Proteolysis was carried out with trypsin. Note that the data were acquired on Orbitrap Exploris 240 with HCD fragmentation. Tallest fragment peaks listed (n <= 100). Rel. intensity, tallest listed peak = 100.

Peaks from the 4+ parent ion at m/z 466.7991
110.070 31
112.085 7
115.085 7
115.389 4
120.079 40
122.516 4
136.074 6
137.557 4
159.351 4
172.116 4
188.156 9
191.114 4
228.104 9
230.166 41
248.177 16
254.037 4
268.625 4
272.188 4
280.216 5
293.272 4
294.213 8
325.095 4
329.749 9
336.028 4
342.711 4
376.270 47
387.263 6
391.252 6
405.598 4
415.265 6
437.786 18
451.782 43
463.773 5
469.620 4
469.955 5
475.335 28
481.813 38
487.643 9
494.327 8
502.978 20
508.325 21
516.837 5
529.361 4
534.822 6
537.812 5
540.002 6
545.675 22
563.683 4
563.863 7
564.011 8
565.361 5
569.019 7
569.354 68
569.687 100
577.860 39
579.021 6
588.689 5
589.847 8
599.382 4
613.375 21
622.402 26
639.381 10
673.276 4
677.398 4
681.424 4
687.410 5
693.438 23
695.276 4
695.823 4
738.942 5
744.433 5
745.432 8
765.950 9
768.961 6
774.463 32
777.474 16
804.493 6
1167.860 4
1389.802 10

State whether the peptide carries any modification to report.
Modified: yes (a TMT 6/10/11-plex tag on the N-terminus, a TMT 6/10/11-plex tag on K1 and a TMT 6/10/11-plex tag on K10).

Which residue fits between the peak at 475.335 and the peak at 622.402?
The peaks are 147.067 apart, matching phenylalanine (F) with residue mass 147.068.

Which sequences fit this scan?
[+229.1629]-K[+229.1629]VSELRAFVK[+229.1629] [99%]

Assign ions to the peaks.
112.085: imm R-NH3 | 120.079: imm F | 230.166: cleaved tag | 294.213: b1 2+ | 376.270: y1 | 387.263: b3 2+ | 391.252: b6 3+ | 451.782: b4 2+ | 475.335: y2 | 481.813: y6 2+ | 508.325: b5 2+ | 577.860: b6-NH3 2+ | 589.847: y8 2+ | 613.375: b7-NH3 2+ | 622.402: y3 | 639.381: y9 2+ | 693.438: y4